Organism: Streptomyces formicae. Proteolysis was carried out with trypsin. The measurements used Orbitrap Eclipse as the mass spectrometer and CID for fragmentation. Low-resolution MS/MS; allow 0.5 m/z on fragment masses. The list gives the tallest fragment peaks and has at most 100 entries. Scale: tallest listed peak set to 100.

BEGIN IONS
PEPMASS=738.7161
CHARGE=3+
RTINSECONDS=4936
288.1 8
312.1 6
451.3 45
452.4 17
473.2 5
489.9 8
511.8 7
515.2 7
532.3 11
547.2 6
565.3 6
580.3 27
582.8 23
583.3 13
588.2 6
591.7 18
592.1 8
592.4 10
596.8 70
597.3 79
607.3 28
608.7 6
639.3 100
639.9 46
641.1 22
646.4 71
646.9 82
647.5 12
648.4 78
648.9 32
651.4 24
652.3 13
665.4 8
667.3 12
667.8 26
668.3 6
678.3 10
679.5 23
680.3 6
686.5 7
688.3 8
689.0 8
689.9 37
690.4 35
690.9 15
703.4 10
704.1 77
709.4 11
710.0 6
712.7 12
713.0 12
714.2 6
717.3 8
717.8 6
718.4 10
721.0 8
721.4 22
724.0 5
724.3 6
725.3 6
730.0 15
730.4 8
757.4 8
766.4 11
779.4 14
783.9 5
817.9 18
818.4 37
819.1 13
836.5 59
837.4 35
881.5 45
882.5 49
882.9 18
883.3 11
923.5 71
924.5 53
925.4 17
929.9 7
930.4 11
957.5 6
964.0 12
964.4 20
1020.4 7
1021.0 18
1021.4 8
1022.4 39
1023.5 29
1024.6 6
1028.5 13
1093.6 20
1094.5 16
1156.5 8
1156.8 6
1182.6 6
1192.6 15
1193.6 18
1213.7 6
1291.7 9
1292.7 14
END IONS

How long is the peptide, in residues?
It has 17 residues.

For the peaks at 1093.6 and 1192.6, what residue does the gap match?
A difference of 99.0 is observed; it matches valine (V), residue mass 99.1.

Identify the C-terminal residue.
R = arginine.

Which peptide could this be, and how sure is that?
1. [TMTpro]-NIFSDPDVVSGQAEYLR, probability 99%

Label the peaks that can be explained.
646.4 [b9^2+], 923.5 [y8], 596.8 [b8^2+], 836.5 [y7], 924.5 [y8 13C], 882.5 [b14^2+], 451.3 [y3], 881.5 [b5], 1022.4 [y9], 689.9 [b10^2+], 837.4 [y7 13C], 1023.5 [y9 13C], 580.3 [y4], 651.4 [y5], 679.5 [b3], 1093.6 [b7], 817.9 [b13^2+], 452.4 [y3 13C], 1094.5 [b7 13C], 1192.6 [b8], 779.4 [y6], 652.3 [y5 13C], 667.3 [y12^2+], 964.0 [b15^2+], 532.3 [b2], 709.4 [b11-H2O^2+], 766.4 [b4], 718.4 [b11^2+], 1291.7 [b9], 288.1 [y2], 511.8 [y9^2+], 680.3 [b3 13C]

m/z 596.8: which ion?
The peak at m/z 596.8 belongs to b8^2+, i.e. the first 8 residues (NIFSDPDV), charge 2+.

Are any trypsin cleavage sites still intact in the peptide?
No.

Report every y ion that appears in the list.
y2, y3, y4, y5, y6, y7, y8, y9 and y12.

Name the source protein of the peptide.
Glycosyl hydrolase (KY5_7386, A0A291QLP8), residues 114 to 130.